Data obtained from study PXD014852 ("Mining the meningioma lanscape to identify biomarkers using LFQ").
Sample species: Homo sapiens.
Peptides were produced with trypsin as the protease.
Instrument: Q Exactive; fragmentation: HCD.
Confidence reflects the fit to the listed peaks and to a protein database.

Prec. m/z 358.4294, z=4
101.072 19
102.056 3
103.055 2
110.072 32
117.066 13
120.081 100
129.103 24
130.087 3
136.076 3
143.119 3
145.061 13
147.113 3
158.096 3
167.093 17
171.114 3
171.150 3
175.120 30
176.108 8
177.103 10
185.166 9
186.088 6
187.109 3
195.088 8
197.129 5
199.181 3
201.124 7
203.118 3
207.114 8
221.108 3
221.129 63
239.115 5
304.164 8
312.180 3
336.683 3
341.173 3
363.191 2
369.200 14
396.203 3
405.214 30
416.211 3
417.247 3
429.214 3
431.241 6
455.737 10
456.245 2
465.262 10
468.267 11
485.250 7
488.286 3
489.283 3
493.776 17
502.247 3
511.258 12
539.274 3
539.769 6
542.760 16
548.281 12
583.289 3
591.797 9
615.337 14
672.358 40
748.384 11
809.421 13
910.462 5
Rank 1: TFSGQTHGFVH[+57.0215]R (prob. 75%)
Matched peaks:
imm(Q) 101.072
imm(H) 110.072
int. SG-CO 117.066
imm(F) 120.081
int. SG 145.061
int. HG-CO 167.093
y1 175.120
int. GQ 186.088
int. HG 195.088
a2 221.129
int. TH 239.115
y7+++ 304.164
y5++ 336.683
y2 369.200
y6++ 405.214
y7++ 455.737
y3 468.267
y8-NH3++ 511.258
y9-H2O++ 539.274
y9-NH3++ 539.769
y9++ 548.281
y10-NH3++ 583.289
y10++ 591.797
y4 615.337
y5 672.358
y6 809.421
y7 910.462